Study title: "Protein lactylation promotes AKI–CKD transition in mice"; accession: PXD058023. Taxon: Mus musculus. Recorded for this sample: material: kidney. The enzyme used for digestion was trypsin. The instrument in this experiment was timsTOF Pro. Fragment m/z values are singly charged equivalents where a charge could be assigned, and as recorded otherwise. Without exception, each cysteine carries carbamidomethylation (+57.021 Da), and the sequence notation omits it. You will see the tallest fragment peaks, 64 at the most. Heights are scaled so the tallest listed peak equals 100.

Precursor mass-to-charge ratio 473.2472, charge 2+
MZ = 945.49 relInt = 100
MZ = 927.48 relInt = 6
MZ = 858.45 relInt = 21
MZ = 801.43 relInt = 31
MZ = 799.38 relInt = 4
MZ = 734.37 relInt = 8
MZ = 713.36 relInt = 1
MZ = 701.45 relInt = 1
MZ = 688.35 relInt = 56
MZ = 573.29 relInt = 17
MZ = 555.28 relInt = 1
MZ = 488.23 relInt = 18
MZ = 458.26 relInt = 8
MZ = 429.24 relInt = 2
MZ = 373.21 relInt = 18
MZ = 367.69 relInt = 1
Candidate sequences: {"SGLK(+72.02)DPEK": "75%", "none of these": "25%"}
Ions assigned: y3 at 373.21, y4 at 488.23, y5 at 688.35, y6 at 801.43, y7 at 858.45, b4 at 458.26, b5 at 573.29, b7 at 799.38, b5-H2O at 555.28, p at 945.49, LK(+72.02)D internal at 429.24